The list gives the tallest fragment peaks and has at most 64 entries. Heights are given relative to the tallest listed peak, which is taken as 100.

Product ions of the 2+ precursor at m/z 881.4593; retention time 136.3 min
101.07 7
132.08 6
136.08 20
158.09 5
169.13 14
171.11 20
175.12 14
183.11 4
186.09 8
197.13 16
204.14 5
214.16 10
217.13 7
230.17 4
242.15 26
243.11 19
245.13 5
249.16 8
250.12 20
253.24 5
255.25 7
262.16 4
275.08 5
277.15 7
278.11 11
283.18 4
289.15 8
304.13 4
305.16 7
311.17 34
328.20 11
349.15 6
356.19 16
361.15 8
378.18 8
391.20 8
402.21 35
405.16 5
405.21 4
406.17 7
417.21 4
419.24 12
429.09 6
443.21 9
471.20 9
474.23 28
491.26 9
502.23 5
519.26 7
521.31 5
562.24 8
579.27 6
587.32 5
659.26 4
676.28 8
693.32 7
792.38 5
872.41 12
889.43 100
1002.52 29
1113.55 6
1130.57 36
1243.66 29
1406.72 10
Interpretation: LGANYLQIPVNC[Carbamidomethyl]PFR
Assignment confidence: 99%
PTMs: carbamidomethylation on C12
Precursor error: +0.5 ppm
Bond coverage: 12 of 14
Measured neutral mass: 1760.904 Da
Order not fixed by the main ion series: L1-G2, P13-F14
Peak labels: 101.07 Q immonium, 136.08 Y immonium, 158.09 y1-NH3, 169.13 int(PV-CO), 171.11 b2, 175.12 y1, 186.09 int(AN), 197.13 int(PV), 214.16 a3, 217.13 int(PF-CO), 242.15 b3, 243.11 int(GAN), 245.13 int(PF), 249.16 int(YL-CO), 250.12 int(NY-CO), 275.08 int(NC[Carbamidomethyl]), 277.15 int(YL), 278.11 int(NY), 305.16 y2-NH3, 311.17 int(PVN), 328.20 a4, 349.15 int(ANY), 356.19 b4, 391.20 int(NYL), 402.21 y3-NH3, 405.16 int(C[Carbamidomethyl]PF), 405.21 int(YLQ), 406.17 int(GANY), 419.24 y3, 471.20 int(PVNC[Carbamidomethyl]), 491.26 a5, 502.23 b5-NH3, 519.26 b5, 562.24 y4-NH3, 579.27 y4, 676.28 y5-NH3, 693.32 y5, 792.38 y6, 872.41 y7-NH3, 889.43 y7, 1002.52 y8, 1113.55 y9-NH3, 1130.57 y9, 1243.66 y10, 1406.72 y11

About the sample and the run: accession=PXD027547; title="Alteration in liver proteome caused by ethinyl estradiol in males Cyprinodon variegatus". Material from Cyprinodon variegatus was analysed. Recorded for this sample: run type: fraction series; material: liver; sex: male; TMT mix: 5 ethinyl estradiol 100 ng/L pools and 5 solvent control (DMSO) pools; time: 7 days exposure. Peptides were generated by digestion with trypsin. Instrument = LTQ Orbitrap Elite.